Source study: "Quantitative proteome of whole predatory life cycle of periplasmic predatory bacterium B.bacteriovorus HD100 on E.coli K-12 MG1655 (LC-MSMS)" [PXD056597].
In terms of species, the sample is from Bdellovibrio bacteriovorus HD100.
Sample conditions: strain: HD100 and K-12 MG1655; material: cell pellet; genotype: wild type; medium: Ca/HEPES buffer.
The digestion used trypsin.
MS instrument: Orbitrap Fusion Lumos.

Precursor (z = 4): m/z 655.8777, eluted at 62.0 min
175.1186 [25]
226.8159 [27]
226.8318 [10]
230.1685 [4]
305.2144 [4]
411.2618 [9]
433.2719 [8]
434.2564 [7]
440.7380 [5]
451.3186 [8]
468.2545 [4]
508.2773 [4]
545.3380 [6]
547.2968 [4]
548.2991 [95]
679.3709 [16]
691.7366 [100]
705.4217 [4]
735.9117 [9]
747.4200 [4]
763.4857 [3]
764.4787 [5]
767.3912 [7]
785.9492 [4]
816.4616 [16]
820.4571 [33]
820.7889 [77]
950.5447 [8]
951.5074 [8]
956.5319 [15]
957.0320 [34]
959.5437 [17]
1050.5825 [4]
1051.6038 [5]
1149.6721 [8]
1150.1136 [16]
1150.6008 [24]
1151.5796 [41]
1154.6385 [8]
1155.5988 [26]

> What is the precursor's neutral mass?
Result 2619.482 Da; calc: (m/z − 1.00728) × 4.

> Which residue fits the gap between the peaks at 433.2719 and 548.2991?
The separation is 115.0272, consistent with aspartate (D) at residue mass 115.0269.

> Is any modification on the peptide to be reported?
Yes, the peptide is modified: a TMTpro tag on the N-terminus and a TMTpro tag on K15.

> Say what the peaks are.
* 175.1186 = y1
* 411.2618 = y4^2
* 1051.6038 = y6
* 691.7366 = y15^3
* 433.2719 = b1
* 548.2991 = b2
* 508.2773 = b6^2
* 679.3709 = b9^2
* 735.9117 = b10^2
* 705.4217 = y3-NH3
* 468.2545 = int. DPVR
* 305.2144 = cleaved tag

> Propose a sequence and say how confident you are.
(tmtpro)-QDPVRDQTLIVTEVK(tmtpro)DR 0.99

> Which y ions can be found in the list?
y1, y4, y6 and y15.